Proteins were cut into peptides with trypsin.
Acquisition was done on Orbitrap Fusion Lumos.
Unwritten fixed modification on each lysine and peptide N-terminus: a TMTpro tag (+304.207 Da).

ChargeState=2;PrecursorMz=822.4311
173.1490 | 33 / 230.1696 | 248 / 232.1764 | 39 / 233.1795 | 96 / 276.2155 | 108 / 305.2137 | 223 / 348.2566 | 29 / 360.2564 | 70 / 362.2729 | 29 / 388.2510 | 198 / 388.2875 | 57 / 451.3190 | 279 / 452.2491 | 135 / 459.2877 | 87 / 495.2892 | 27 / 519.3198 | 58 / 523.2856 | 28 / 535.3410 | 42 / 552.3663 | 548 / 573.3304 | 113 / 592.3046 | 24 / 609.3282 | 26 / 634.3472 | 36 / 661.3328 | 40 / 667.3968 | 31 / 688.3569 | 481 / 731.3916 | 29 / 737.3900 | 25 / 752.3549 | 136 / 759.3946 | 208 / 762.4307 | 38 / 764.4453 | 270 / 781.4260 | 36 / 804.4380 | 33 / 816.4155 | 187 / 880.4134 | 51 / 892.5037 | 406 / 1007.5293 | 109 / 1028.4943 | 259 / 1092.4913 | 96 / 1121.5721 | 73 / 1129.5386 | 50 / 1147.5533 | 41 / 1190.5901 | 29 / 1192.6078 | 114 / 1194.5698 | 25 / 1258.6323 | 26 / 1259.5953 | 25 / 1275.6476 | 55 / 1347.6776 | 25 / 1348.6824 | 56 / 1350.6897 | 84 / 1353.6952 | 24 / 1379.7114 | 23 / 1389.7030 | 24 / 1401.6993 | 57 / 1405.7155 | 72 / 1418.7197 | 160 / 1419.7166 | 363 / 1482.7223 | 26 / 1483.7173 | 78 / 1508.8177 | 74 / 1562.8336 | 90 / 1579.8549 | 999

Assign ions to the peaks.
y1+ +K = 451.3190 | y2+ +T = 552.3663 | y3+ +D = 667.3968 | y4+ +P = 764.4453 | y6+ +AG = 892.5037 | y7+ +D = 1007.5293 | y8+ +N = 1121.5721 | y9+ +A = 1192.6078 | b1+ +M[+15.9949] = 452.2491 | b2+ +A = 523.2856 | b4+ +ND = 752.3549 | b6+ +AG = 880.4134 | b8+ +PD = 1092.4913 | y2-NH3+ = 535.3410 | y5-NH3+ = 804.4380 | b2-CH4SO+ = 459.2877 | b3-CH4SO+ = 573.3304 | b4-CH4SO+ = 688.3569 | b5-CH4SO+ = 759.3946 | b6-CH4SO+ = 816.4155 | b8-CH4SO+ = 1028.4943 | b9-CH4SO+ = 1129.5386 | a2+ = 495.2892 | a3+ = 609.3282 | whole tag = 305.2137

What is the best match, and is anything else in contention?
M[+15.9949]ANDAGPDTK (0.99)

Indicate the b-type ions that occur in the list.
b1, b2, b4, b6 and b8.

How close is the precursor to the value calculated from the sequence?
Against the calculated m/z of 822.4314, the error is -0.3 ppm.

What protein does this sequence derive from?
ATP-dependent RNA helicase DDX18 (Ddx18, Q8K363), residues 118 to 127.